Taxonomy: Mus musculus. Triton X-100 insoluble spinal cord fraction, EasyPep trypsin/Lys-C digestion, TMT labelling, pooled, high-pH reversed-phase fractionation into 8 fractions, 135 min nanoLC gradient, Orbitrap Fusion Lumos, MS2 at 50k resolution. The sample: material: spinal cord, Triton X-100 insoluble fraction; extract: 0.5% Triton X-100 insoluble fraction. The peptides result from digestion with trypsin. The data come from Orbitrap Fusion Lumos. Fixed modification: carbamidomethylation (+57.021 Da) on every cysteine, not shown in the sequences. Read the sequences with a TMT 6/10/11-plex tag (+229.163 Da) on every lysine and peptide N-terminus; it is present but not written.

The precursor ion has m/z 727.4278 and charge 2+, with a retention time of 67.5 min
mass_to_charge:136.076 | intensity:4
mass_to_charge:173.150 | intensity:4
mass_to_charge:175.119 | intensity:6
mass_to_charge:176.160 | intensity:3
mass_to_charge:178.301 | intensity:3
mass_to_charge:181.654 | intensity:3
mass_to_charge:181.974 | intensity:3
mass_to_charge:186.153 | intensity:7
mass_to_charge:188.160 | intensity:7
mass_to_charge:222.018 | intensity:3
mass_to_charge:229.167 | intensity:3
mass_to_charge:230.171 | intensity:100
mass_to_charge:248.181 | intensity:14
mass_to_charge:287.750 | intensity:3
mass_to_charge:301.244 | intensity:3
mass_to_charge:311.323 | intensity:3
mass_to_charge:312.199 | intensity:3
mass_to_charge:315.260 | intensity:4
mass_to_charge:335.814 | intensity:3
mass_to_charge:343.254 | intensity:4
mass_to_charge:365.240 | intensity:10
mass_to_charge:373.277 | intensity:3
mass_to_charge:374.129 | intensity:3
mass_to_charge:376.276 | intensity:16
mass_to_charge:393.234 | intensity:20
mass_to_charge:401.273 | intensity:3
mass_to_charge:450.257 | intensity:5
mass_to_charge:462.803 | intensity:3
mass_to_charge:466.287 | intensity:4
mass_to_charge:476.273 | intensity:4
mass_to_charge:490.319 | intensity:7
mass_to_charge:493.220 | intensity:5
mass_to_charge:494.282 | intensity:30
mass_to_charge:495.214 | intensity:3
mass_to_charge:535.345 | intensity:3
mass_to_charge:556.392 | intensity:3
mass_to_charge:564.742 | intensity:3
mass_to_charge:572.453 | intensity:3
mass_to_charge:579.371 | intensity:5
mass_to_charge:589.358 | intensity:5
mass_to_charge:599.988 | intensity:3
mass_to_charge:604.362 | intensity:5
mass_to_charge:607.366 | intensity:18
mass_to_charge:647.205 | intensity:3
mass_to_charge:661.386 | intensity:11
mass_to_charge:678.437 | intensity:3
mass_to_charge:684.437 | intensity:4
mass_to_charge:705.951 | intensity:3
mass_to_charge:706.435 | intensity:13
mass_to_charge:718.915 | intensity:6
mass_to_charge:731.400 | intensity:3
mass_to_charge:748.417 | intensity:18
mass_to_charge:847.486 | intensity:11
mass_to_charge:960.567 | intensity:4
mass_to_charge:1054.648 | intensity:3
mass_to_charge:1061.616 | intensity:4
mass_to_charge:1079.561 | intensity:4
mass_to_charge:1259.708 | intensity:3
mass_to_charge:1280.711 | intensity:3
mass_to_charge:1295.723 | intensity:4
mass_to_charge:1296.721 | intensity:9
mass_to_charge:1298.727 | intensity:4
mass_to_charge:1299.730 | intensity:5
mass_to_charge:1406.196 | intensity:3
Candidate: YTIVSGNNK
Confidence in the match: confident
PTMs: only the fixed ones
Error: +4.7 ppm
Matched intensity: 64%
Cleavages seen: 8 of 8
Source protein: Protocadherin 9 (Pcdh9, F8VPK8)
Order taken from the database: none
Labelled peaks:
| m/z | ion |
|---|---|
| 230.171 | intact tag |
| 494.282 | b2 |
| 393.234 | b1 |
| 748.417 | y5 |
| 607.366 | b3 |
| 376.276 | y1 |
| 706.435 | b4 |
| 847.486 | y6 |
| 661.386 | y4 |
| 365.240 | a1 |
| 490.319 | y2 |
| 718.915 | parent-17^2+ |
| 589.358 | b3-18 |
| 579.371 | a3 |
| 604.362 | y3 |
| 1061.616 | y8 |
| 476.273 | b2-18 |
| 960.567 | y7 |
| 466.287 | a2 |
| 136.076 | Y immonium |
| 678.437 | a4 |